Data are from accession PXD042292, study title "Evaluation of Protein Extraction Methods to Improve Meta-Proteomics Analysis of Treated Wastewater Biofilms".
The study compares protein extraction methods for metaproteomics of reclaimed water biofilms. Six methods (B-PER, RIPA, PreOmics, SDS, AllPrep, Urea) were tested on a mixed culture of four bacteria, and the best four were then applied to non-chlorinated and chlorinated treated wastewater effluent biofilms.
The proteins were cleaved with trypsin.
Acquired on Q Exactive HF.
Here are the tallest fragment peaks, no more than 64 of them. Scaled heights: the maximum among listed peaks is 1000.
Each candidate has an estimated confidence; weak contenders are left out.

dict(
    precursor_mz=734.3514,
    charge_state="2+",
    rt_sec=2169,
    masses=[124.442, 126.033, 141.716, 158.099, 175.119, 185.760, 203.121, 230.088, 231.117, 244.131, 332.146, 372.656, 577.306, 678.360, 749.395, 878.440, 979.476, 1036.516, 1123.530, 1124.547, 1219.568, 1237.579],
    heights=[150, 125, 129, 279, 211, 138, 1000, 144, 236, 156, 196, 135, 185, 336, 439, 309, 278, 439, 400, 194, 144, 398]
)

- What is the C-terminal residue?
  Arginine (R).

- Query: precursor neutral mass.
  1466.688 Da, calculated as (m/z − 1.00728) × 2.

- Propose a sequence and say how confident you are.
  1) MVNSGTEATMSAIR [99%]

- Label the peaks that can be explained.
  175.12 -> y1; 203.12 -> a2; 231.12 -> b2; 577.31 -> y5; 678.36 -> y6; 749.40 -> y7; 878.44 -> y8; 979.48 -> y9; 1036.52 -> y10; 1123.53 -> y11; 1219.57 -> y12-H2O; 1237.58 -> y12

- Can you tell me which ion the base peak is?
  Identity of m/z 203.121: a2 - the first 2 residues (MV), charge 1+, minus CO.